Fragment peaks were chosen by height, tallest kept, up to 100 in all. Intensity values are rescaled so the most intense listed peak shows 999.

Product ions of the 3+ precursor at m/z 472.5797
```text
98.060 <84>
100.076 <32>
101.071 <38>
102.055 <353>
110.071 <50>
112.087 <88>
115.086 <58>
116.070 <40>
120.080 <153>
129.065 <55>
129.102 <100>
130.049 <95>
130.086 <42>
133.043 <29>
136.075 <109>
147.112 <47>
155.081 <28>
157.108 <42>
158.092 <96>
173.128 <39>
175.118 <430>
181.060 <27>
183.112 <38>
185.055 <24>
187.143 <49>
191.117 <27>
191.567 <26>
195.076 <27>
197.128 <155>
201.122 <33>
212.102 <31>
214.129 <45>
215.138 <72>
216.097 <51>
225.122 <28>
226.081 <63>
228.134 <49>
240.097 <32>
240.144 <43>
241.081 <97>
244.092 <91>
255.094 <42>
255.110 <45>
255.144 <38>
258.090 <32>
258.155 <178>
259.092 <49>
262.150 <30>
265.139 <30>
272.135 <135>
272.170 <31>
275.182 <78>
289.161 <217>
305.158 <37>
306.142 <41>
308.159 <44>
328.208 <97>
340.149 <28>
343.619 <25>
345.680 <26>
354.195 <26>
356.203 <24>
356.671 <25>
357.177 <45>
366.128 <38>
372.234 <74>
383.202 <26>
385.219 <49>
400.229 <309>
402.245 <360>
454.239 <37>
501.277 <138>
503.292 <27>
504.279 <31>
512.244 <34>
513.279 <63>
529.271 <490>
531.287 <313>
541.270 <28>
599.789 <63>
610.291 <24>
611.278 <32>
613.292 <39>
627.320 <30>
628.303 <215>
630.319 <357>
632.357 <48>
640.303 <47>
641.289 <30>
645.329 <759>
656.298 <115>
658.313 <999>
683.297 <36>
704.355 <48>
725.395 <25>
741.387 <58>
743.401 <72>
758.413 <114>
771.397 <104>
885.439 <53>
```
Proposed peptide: TIQWELNELNR
Conf.: 55%
Lower-ranked matches: TIQWLENELNR (prob. 20%); other (prob. 25%)
The peaks leave doubt about the order of one residue pair.
Observed mass: 1414.717 Da
Annotation, assuming the first:
101.071  immonium Q
102.055  immonium E
112.087  immonium R-NH3
157.108  y1-H2O
158.092  y1-NH3
175.118  y1
187.143  a2
197.128  b2-H2O
215.138  b2
216.097  NE-CO internal
226.081  NE-H2O internal
228.134  LN internal
244.092  NE internal
272.135  y2-NH3
289.161  y2
357.177  ELN internal
385.219  y3-NH3
402.245  y3
501.277  a4
512.244  b4-NH3
513.279  y4-H2O
529.271  b4
531.287  y4
627.320  y5-H2O
628.303  y5-NH3
630.319  a5
640.303  b5-H2O
641.289  b5-NH3
645.329  y5
658.313  b5
741.387  y6-NH3
743.401  a6
758.413  y6
771.397  b6
885.439  b7

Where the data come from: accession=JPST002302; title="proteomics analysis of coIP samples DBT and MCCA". organism=Mus musculus. Co-immunoprecipitation proteomics from mouse hearts to examine interaction partners of BCKDH complex component DBT and of MCCA in wild type versus mitolnc-deficient mice. Specific antibody pull-downs are compared with IgG control pull-downs, with three biological replicates per group, each analysed as several runs. Sample details: genotype: wild type; treatment: anti-MCCA antibody pull-down. Protein cleavage by trypsin. Precursors were fragmented using HCD; instrument: Q Exactive.